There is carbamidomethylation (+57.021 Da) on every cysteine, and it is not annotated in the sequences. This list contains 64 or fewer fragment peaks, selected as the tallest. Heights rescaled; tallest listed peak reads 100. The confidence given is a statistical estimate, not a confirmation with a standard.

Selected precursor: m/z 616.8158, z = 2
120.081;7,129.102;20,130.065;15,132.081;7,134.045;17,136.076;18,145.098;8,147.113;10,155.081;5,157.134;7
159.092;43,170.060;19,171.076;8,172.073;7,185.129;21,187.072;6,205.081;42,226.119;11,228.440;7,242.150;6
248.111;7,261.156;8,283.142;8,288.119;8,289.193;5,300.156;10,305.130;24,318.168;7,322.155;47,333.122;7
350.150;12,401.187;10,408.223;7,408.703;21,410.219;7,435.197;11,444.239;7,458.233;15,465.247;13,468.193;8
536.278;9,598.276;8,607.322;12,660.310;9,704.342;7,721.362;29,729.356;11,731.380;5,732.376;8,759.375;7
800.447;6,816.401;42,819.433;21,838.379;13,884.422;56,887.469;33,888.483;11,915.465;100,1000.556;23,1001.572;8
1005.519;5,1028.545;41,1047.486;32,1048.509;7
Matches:
1. DYRPQVGVIAD [near certain]
Molecular formula: C54H85N15O18
Calculated monoisotopic mass: 1231.6197 Da
Precursor error: -2.2 ppm
Matched intensity: 40%
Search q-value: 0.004
Protein's organism: Rattus norvegicus
Peptide ends: one end was not made by the enzyme
Stretches of unproven order: D1-R3, P4-Q5
Interpreted peaks: 134.05 y1, 205.08 y2, 318.17 y3, 435.20 b3, 660.31 b5, 759.38 b6, 816.40 b7, 408.70 b7(2+), 915.47 b8, 458.23 b8(2+), 1028.55 b9, 187.07 y2-H2O, 300.16 y3-H2O, 731.38 a6, 887.47 a8, 1000.56 a9, 136.08 imm. Y

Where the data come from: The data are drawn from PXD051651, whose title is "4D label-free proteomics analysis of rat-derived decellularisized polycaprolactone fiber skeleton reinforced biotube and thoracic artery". The sample originates from Rattus norvegicus. Sample details: material: decellularized polycaprolactone fiber reinforced biotube. Proteins were cut into peptides with trypsin. The peptide ions were fragmented by HCD; the mass spectrometer was Orbitrap Fusion.